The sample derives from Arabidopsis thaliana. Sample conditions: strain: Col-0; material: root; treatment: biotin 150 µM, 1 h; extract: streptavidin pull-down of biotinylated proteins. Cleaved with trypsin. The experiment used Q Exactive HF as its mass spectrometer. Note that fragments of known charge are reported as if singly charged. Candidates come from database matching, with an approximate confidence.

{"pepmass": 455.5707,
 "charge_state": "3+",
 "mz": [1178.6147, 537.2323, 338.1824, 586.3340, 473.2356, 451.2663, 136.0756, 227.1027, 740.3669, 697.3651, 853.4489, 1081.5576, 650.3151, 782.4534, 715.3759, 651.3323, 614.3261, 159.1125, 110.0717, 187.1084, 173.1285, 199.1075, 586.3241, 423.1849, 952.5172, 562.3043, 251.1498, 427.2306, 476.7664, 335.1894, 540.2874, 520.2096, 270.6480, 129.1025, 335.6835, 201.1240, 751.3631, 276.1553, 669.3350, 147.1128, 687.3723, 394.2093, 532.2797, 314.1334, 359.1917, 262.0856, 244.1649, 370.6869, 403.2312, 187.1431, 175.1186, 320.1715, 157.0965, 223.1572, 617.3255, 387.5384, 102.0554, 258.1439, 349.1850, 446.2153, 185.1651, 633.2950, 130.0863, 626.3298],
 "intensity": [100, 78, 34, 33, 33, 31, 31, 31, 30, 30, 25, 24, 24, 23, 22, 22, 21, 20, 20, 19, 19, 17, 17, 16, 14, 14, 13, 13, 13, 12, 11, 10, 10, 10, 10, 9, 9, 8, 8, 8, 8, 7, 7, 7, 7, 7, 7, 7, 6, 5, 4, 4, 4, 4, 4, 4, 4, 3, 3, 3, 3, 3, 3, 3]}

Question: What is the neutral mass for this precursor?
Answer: 1363.690 Da. Working: subtract the proton mass 1.00728 from the m/z, then multiply by 3.

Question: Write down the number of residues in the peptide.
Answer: 11 amino acid residues.

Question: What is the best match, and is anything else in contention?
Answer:
- SLHLYTLNM(+15.99)EK 90%

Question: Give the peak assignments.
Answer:
147.11	y1
276.16	y2
423.18	y3
537.23	y4
650.32	y5
751.36	y6
201.12	b2
338.18	b3
451.27	b4
614.33	b5
715.38	b6
129.10	y1-18
130.09	y1-17
258.14	y2-18
359.19	y3-64
473.24	y4-64
520.21	y4-17
633.30	y5-17
320.17	b3-18
697.37	b6-18
349.19	b6-18^2
173.13	a2
586.33	a5
102.06	immonium E
110.07	immonium H
136.08	immonium Y

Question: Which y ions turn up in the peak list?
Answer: y1, y2, y3, y4, y5 and y6.

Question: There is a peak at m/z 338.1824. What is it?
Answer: m/z 338.1824 is identified as b3, representing the first 3 residues (SLH), charge 1+.

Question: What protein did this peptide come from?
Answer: Methylenetetrahydrofolate reductase (NADH) 2 (MTHFR2, O80585), residues 281 to 291 (other genes whose proteins hold it: 3).